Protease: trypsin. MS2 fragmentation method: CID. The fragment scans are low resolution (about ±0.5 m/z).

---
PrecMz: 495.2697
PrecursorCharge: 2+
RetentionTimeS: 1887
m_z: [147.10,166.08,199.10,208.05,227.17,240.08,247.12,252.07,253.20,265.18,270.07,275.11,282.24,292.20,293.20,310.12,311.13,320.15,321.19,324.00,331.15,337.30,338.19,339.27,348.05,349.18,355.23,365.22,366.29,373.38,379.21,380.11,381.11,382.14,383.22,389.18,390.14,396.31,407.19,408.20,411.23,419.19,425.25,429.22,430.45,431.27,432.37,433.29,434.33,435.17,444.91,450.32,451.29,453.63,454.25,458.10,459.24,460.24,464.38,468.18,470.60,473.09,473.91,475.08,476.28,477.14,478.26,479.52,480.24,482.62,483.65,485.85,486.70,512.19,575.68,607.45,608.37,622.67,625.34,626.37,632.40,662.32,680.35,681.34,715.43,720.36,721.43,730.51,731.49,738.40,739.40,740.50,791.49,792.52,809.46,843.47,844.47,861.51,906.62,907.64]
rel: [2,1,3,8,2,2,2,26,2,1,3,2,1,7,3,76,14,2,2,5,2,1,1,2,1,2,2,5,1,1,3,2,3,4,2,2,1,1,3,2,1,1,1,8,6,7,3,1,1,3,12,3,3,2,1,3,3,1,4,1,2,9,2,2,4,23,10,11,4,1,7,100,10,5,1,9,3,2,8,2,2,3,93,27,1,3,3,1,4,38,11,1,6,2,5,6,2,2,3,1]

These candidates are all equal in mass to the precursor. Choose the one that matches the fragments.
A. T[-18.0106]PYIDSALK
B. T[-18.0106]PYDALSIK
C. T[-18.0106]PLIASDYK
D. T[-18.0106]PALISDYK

Answer: D, T[-18.0106]PALISDYK. Ion matches (b and y): 8 for A, 9 for B, 12 for C and 14 for D.

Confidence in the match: 0.85
Ions assigned:
ion	m/z
y2	310.12
y4	512.19
y5	625.34
y6	738.40
y7	809.46
b3	252.07
b4	365.22
b7	680.35
b8	843.47
y2-H2O	292.20
y3-H2O	407.19
y6-H2O	720.36
y7-H2O	791.49
y8-H2O++	444.91
b7-H2O	662.32
a5	450.32
precursor-H2O++	485.85
b4 isotope	366.29
y5 isotope	626.37
b7 isotope	681.34
y6 isotope	739.40
y7-H2O isotope	792.52
b8 isotope	844.47